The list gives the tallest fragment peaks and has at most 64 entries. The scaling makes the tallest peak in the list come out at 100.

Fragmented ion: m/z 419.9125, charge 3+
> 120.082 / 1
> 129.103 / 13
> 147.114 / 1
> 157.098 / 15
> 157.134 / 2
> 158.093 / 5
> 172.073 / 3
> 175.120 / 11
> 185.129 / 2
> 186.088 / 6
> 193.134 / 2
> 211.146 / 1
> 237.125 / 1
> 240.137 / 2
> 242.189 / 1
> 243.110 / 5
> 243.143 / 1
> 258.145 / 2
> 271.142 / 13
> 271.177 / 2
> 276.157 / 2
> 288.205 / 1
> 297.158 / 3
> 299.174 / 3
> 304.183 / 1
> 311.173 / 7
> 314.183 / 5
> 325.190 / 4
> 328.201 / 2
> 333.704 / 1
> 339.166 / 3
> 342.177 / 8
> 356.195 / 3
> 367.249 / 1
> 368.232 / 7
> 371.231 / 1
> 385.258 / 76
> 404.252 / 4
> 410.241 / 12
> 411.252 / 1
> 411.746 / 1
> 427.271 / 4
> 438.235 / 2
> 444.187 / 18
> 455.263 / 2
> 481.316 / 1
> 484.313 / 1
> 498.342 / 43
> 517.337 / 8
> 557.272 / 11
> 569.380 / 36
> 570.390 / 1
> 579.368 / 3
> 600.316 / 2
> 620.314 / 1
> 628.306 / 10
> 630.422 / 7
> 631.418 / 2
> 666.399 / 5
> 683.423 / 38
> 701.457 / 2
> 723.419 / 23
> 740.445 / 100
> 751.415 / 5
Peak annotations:
- y1, 147.114
- y2, 276.157
- y3, 404.252
- y4, 517.337
- y5, 630.422
- y6, 701.457
- b4, 444.187
- b5, 557.272
- b6, 628.306
- y1-H2O, 129.103
- y2-H2O, 258.145
- a6, 600.316
Best candidate: RGDDLALLKEK (very likely)
PTMs: none
Chemical formula: C54H96N16O18
Precursor mass error: +5.4 ppm
Share of listed intensity explained: 14%
Cleavages seen: 7 of 10
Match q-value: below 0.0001
Protein: DNA mismatch repair protein MutS (mutS, A0A8S0WGJ1)
Protein positions: 384-394
Order not fixed by the main ion series: R1-D4
Probably co-isolated: VGNALPLR, 2+, precursor 420.26. Ions: b2 157.098, y1 175.120, b3 271.142, y2 288.205, b4 342.177, y3 385.258, b5 455.263, y4 498.342, y5 569.380, y6 683.423, y7 740.445

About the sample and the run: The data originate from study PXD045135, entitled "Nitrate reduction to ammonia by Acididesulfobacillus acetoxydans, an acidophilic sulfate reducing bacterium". Organism: Acididesulfobacillus acetoxydans. Recorded for this sample: strain: DSM 29876; material: cells; medium: anoxic basal medium with glycerol and yeast extract; time: mid-exponential phase; treatment: nitrate as electron acceptor (20 mM nitrate). Protein cleavage by trypsin. Spectra were recorded on Orbitrap Exploris 480 using HCD fragmentation.